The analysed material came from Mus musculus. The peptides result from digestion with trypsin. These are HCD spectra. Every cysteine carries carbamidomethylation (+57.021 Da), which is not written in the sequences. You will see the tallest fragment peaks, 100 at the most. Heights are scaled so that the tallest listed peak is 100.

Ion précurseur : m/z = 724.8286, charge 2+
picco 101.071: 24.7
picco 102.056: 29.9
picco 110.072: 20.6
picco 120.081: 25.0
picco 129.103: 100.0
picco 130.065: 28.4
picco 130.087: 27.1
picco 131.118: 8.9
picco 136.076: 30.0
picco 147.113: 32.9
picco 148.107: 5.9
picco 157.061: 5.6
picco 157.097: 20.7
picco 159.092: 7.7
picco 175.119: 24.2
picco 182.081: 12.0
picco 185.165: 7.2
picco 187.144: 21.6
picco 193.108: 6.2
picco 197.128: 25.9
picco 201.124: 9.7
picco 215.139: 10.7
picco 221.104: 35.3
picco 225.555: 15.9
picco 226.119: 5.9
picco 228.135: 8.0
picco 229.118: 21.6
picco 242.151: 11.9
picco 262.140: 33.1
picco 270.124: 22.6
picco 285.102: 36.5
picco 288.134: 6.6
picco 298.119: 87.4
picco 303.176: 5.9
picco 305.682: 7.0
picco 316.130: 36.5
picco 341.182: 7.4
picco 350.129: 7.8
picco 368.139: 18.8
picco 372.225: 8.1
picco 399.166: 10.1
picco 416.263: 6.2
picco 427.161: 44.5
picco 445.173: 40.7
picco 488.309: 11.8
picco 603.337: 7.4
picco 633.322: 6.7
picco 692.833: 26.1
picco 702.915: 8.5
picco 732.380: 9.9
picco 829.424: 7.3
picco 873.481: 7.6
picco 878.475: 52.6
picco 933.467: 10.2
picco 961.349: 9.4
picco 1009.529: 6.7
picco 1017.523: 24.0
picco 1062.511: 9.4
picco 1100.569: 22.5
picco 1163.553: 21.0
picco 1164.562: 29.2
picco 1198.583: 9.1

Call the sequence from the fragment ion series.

The precursor, m/z 724.8286 with charge state 2+, has neutral mass 1447.643 Da.

y ladder, starting at 19.018 for water plus a proton, read from the C-terminus:
y1 147.113: +128.095 = K
y2 262.140: +115.027 = D
y4 488.309: +226.169 = perhaps L/I + L/I
y5 603.337: +115.028 = D
y6 732.380: +129.043 = E
y8 1017.523: +285.143 = a gap that may be E + R, or V + W (this step gives no order)
y9 1164.562: +147.039 = M(+15.99)
From the last y ion up to MH+: 284.09 = a gap that may be H + M(+15.99) (this step gives no order)

b series (read from the N-terminus; start 1.007, a proton):
b2 285.102: +284.095 = a gap that may be H + M(+15.99) (this step gives no order)
b? 961.349: +676.247 = residues left unassigned

That gives {284.095}M[Oxidation]{285.143}ED{226.169}DK; these steps do not settle the rest.

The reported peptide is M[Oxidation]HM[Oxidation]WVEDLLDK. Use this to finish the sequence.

284.095: M[Oxidation]H, 284.094 by calculation
285.143: WV, 285.148 by calculation
226.169: LL, 226.168 by calculation
The peptide's calculated mass is 1447.648 Da.

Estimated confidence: 99%
Matched peaks:
147.113,y1
262.140,y2
488.309,y4
603.337,y5
732.380,y6
1017.523,y8
1164.562,y9
285.102,b2
961.349,b7
129.103,y1-18
130.087,y1-17
1100.569,y9-64
221.104,b2-64
368.139,b3-64
692.833,parent-64^2+
102.056,imm(E)
110.072,imm(H)
159.092,imm(W)